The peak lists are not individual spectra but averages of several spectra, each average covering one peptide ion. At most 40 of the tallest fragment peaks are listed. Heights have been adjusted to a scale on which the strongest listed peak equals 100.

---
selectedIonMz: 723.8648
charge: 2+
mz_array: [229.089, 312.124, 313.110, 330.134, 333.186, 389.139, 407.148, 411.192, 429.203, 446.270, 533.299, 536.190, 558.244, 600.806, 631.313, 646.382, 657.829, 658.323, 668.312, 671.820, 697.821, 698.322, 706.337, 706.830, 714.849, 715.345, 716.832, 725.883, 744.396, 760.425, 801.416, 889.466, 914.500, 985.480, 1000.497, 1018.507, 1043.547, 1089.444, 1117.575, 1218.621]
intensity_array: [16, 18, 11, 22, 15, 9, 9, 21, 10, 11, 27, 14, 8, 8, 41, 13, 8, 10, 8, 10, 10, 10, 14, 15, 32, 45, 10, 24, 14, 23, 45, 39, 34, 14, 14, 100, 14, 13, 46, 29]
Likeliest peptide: NNTVEENLSLWK
Confidence in the match: 0.99
Mods: none
Elemental formula: C63H99N17O22
Calculated mass: 1445.7151 Da
Annotated peaks: 333.186 y2, 446.270 y3, 533.299 y4, 646.382 y5, 760.425 y6, 889.466 y7, 1018.507 y8, 1117.575 y9, 1218.621 y10, 229.089 b2, 330.134 b3, 429.203 b4, 558.244 b5, 1000.497 y8-H2O, 600.806 y10-H2O 2+, 657.829 y11-H2O 2+, 658.323 y11-NH3 2+, 312.124 b3-H2O, 313.110 b3-NH3, 411.192 b4-H2O, 714.849 precursor-H2O 2+, 715.345 precursor-NH3 2+

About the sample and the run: The sample material stems from Zea mays. Fragmentation: CID.